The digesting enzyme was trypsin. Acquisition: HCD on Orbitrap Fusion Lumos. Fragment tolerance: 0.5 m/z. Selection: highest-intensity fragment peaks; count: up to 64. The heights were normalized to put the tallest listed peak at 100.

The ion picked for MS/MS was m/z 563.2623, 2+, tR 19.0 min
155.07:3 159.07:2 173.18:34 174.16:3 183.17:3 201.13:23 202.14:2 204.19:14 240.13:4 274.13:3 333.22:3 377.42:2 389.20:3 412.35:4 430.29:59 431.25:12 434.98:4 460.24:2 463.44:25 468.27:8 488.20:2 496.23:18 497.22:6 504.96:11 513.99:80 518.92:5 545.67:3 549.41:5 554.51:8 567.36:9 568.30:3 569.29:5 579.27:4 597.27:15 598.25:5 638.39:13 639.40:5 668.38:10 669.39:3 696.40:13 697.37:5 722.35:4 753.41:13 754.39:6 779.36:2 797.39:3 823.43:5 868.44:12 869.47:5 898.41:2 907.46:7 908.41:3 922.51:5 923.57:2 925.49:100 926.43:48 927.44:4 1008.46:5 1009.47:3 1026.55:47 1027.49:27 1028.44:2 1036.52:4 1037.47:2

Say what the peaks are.
a2 173.18
b2-H2O 183.17
b2 201.13
y2 204.19
b3-H2O 240.13
y3 333.22
y4-H2O 412.35
y4 430.29
y4 M+1 431.25
a5 460.24
y9^2 463.44
b5 488.20
y10-H2O^2 504.96
y10^2 513.99
y5-H2O 549.41
precursor-H2O^2 554.51
y5 567.36
y5 M+1 568.30
y6 638.39
y6 M+1 639.40
a7 668.38
b7 696.40
b7 M+1 697.37
y7 753.41
y7 M+1 754.39
y8 868.44
y8 M+1 869.47
y9-H2O 907.46
b9 922.51
b9 M+1 923.57
y9 925.49
y9 M+1 926.43
y10-H2O 1008.46
y10 1026.55
y10 M+1 1027.49

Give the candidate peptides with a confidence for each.
1) VTGDDAHPEGK - 0.99

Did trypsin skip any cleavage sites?
It has none.